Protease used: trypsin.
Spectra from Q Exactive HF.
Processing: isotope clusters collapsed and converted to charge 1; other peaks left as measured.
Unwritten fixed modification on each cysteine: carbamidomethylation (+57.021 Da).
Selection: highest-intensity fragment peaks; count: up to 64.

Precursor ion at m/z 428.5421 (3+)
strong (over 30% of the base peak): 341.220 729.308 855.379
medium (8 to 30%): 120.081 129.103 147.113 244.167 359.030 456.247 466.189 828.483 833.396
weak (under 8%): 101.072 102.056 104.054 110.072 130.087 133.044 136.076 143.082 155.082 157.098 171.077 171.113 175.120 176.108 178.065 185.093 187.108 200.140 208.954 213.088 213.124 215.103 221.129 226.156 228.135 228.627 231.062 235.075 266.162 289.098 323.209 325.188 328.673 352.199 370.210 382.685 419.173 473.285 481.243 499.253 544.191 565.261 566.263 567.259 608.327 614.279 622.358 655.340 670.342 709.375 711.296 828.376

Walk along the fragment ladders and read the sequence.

Precursor m/z 428.5421, charge 3+, neutral mass 1282.604 Da.

y ladder, read from the C-terminal end, beginning with water plus a proton (19.018):
y1 147.113: +128.095 = K
y2 244.167: +97.054 = P
y3 341.220: +97.053 = P
y4 456.247: +115.027 = D
y6 670.342: +214.095 = a gap consistent with D + V
Last y ion to whole peptide (MH+): 613.27 = residues not identified by this step

b series, read from the N-terminus, starting from a proton (1.007):
b(n) 370.210: +369.203 = residues not identified by this step
b(n) 499.253: +129.043 = E
b(n) 614.279: +115.026 = D
b(n) 729.308: +115.029 = D
b(n) 828.376: +99.068 = V

So far the sequence reads (369.203 Da)EDDVDPPK, with masses in place of the unread parts.

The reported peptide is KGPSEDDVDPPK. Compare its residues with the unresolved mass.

Gap 369.203 -> KGPS (369.201)
Peptide mass: 1282.604 Da (calculated).

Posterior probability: 99%
Peak assignments:
immonium E	102.056
y1-H2O	129.103
y1-NH3	130.087
y1	147.113
internal GP	155.082
internal PS-CO	157.098
y3(2+)	171.113
internal PS	185.093
internal DV-CO	187.108
internal DP	213.088
internal DV	215.103
y2-H2O	226.156
y4(2+)	228.627
internal DD	231.062
y2	244.167
y3-H2O	323.209
y3	341.220
b4-H2O	352.199
b4	370.210
y4	456.247
b5-H2O	481.243
b5	499.253
internal PSEDD	544.191
b6	614.279
y6	670.342
b7-H2O	711.296
b7	729.308
b8	828.376